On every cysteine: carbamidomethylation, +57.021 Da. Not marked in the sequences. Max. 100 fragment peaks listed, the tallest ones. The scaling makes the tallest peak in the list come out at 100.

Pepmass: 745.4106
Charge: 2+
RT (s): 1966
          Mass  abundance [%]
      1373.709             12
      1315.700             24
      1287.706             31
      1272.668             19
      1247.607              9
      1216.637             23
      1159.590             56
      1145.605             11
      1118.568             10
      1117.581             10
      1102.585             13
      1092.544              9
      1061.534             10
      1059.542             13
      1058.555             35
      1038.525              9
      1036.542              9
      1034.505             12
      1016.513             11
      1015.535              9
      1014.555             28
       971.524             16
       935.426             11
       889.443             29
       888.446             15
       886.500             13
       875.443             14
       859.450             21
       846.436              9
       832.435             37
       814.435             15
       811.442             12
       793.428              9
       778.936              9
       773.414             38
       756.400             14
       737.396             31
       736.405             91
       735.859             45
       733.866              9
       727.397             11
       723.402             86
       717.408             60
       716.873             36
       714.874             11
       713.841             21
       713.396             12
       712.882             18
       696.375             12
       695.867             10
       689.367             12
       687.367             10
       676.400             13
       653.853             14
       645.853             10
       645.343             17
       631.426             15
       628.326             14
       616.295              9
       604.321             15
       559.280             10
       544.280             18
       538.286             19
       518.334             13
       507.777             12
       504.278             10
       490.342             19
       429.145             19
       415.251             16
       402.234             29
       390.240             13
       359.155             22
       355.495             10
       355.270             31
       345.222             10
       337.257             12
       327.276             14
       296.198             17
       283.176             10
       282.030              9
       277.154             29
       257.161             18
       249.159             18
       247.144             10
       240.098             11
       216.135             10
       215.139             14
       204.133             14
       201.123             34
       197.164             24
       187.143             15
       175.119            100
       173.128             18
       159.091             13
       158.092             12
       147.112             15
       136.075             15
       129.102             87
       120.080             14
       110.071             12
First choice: VTITSRDIQMAVR (99%)
Modified residues: none | Formula: C62H112N20O20S | Calculated mass: 1488.8082 Da | Precursor error: -1.1 ppm | Share of listed intensity explained: 42% | Order not fixed by the main ion series: I3-T4, S5-R6
Peak annotations: 158.092 y1-17, 173.128 a2, 175.119 y1, 201.123 b2, 257.161 y2-17, 296.198 b3-18, 345.222 y3, 415.251 b4, 507.777 b9^2, 538.286 y9^2, 604.321 y5, 645.343 y11^2, 687.367 y12-17^2, 695.867 y12^2, 696.375 y12^2+i, 717.408 y6, 736.405 prec-18^2, 756.400 b7-17, 773.414 b7, 814.435 y7-18, 832.435 y7, 886.500 b8, 971.524 y8-17, 1014.555 b9, 1058.555 y9-17, 1145.605 b10, 1159.590 y10-17, 1216.637 b11, 1272.668 y11-17, 1287.706 a12, 1315.700 b12, 1373.709 y12-17

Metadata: The sample: run type: standard. The fragments were produced by HCD. Origin: chemical peptide synthesis.